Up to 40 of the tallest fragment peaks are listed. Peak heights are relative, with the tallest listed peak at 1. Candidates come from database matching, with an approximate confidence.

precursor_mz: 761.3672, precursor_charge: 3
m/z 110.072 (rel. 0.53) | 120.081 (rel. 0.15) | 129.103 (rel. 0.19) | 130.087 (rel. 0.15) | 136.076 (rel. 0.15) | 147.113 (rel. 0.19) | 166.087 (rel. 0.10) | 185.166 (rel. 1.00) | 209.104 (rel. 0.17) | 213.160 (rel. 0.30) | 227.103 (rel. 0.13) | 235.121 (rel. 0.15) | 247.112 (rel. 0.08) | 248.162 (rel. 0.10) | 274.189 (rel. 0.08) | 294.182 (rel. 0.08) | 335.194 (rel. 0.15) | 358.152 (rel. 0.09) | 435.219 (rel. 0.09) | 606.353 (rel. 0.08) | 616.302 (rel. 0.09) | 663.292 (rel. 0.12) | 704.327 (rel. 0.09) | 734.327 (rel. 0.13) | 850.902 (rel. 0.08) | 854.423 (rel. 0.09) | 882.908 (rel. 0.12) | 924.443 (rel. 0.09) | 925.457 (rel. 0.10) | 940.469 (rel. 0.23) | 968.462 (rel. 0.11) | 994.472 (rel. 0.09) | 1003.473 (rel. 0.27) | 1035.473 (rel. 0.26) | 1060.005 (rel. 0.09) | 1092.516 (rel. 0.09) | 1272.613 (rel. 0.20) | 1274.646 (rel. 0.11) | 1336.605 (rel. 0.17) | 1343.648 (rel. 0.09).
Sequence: VLGTFGYHAPEYAM[Oxidation]TGTLSTK with a sodium ion in place of a proton (+21.982 Da) (unlocalised), probable
From protein: Receptor-like cytoplasmic kinase 1 (CARK1, Q9LUT0)
Species: Arabidopsis thaliana
Identified fragments:
- H immonium, 110.072
- F immonium, 120.081
- y1-H2O, 129.103
- y1-NH3, 130.087
- Y immonium, 136.076
- y1, 147.113
- a2, 185.166
- int. HA, 209.104
- b2, 213.160
- y2, 248.162
- y3, 335.194
- int. GYH, 358.152
- y6, 606.353
- y13++, 704.327
- y16-CH4SO++, 850.902
- y8, 854.423
- y16++, 882.908
- y9, 925.457
- y19-CH4SO++, 1003.473
- y19++, 1035.473
- y12-CH4SO, 1272.613
- y12, 1336.605
- y13-CH4SO, 1343.648

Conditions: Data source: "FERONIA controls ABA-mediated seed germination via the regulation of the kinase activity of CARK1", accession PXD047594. The sample comes from Arabidopsis thaliana. The study asks how the receptor-like kinase FERONIA controls ABA-mediated seed germination through the cytoplasmic kinase CARK1. The single deposited run is an LC-MS/MS analysis of CARK1 protein pulled down by immunoprecipitation, used to map the residues that FER phosphorylates. Sample details: material: immunoprecipitated protein; extract: immunoprecipitation, tryptic digest. The digest was prepared with trypsin. Setup: Q Exactive HF, HCD.